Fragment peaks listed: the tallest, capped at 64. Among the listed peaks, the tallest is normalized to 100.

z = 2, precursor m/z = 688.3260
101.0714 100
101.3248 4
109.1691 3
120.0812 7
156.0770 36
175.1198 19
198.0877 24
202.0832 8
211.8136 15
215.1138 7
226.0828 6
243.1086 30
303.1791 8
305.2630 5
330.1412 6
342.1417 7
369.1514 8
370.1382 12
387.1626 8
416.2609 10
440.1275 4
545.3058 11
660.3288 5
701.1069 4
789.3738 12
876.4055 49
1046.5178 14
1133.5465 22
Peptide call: (cam)-ANSGLSEDEIQR 65%
Precursor neutral mass: 1374.637 Da
Identified fragments: 175.1198 is y1 | 303.1791 is y2 | 416.2609 is y3 | 545.3058 is y4 | 660.3288 is y5 | 789.3738 is y6 | 876.4055 is y7 | 1046.5178 is y9 | 1133.5465 is y10 | 243.1086 is b2 | 330.1412 is b3 | 387.1626 is b4 | 226.0828 is b2-NH3 | 369.1514 is b4-H2O | 370.1382 is b4-NH3 | 101.0714 is a1 | 215.1138 is a2 | 202.0832 is internal-NS

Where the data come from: Species of origin: Cupriavidus necator H16. Sample details: strain: Re2058/pCB113 (derived from H16); material: promoter pull-down eluate from crude protein extract; medium: mineral salts medium with canola oil and urea; treatment: promoter DNA pull-down. The digesting enzyme was trypsin. Source instrument: Q Exactive HF. Where isotope peaks gave a fragment's charge, it was converted to its singly charged m/z.